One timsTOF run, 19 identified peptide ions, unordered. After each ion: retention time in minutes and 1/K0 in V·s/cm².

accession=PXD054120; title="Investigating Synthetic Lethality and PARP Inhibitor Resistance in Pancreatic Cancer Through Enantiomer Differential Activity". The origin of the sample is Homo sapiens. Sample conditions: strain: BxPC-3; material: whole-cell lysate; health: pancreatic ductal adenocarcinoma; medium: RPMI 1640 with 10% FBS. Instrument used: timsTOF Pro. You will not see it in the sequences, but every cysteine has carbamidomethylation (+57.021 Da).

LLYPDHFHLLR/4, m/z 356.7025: 34.7 min, 1/K0 0.734
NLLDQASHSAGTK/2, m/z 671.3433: 21.4 min, 1/K0 1.000
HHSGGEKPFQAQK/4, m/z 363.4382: 7.2 min, 1/K0 0.745
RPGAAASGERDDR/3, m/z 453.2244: 7.0 min, 1/K0 0.787
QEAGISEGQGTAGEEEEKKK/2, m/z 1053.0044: 13.2 min, 1/K0 1.131
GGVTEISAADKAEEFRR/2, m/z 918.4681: 23.9 min, 1/K0 1.153
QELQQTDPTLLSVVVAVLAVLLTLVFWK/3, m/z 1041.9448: 59.2 min, 1/K0 1.273
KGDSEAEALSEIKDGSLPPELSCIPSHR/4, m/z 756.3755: 37.5 min, 1/K0 1.003
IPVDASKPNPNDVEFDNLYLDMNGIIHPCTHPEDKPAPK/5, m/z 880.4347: 43.5 min, 1/K0 1.103
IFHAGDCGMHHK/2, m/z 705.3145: 11.7 min, 1/K0 1.014
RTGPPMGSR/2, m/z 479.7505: 10.8 min, 1/K0 0.820
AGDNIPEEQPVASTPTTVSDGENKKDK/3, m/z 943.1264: 22.9 min, 1/K0 0.982
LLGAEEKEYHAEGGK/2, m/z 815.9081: 17.4 min, 1/K0 1.088
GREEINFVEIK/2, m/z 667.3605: 29.7 min, 1/K0 0.976
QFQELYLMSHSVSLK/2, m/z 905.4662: 40.2 min, 1/K0 1.195
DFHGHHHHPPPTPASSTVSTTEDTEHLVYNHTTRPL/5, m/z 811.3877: 26.8 min, 1/K0 1.046
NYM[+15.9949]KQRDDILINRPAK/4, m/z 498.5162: 20.8 min, 1/K0 0.828
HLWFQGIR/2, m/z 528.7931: 32.1 min, 1/K0 0.870
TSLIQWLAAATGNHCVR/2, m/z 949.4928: 49.9 min, 1/K0 1.234